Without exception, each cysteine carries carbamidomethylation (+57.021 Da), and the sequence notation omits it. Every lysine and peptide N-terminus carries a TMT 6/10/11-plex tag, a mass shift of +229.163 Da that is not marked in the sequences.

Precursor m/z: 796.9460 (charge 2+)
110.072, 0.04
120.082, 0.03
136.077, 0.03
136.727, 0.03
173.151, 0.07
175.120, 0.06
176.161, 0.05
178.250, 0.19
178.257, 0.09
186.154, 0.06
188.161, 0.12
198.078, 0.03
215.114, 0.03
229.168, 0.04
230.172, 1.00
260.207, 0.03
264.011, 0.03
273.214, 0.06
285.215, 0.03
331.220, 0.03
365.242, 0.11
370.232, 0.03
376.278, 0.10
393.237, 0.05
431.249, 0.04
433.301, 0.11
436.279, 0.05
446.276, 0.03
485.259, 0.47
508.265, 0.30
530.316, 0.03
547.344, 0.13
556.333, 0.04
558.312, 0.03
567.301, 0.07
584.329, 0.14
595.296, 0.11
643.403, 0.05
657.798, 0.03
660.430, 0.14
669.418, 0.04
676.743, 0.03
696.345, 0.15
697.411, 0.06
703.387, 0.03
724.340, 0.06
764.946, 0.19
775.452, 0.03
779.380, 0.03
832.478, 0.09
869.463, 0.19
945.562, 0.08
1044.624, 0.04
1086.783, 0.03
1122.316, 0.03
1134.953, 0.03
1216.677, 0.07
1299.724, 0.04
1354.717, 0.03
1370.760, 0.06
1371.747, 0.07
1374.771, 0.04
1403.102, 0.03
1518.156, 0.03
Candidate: M(+15.99)GDVIGDINGK
Probability: 99%
Other candidates: none
Modified residues: oxidation on M1
Molecular formula: C62[13C]8H119N15[15N]2O22S
Precursor mass error: +8.1 ppm
Share of listed intensity explained: 53%
Backbone bonds with an ion: 9 of 10
Source protein: Elongation factor G (Dhaf_2972, B8FYS2)
Position in protein: 593-603
Taxon: Desulfitobacterium hafniense
Measured neutral mass: 1591.877 Da
Labelled peaks: {"cleaved tag": 230.172, "b3-CH4SO": 485.259, "b7-CH4SO": 869.463, "prec-CH4SO++": 764.946, "b4-CH4SO": 584.329, "y4": 660.430, "y3": 547.344, "y2": 433.301, "y1": 376.278, "y6": 832.478, "y7": 945.562, "y10": 1216.677, "b5-CH4SO": 697.411, "y4-NH3": 643.403, "y8": 1044.624, "y3-NH3": 530.316, "y5": 775.452, "b2-CH4SO": 370.232}

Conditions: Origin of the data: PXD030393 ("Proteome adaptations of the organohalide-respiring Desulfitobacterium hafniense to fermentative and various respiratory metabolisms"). Sample from Desulfitobacterium hafniense DCB-2. Sample conditions: strain: DCB-2; material: cells; extract: OFF-Gel peptide fraction; fraction: 01. Enzyme used for proteolysis: trypsin. Acquired on Orbitrap Fusion Lumos with HCD.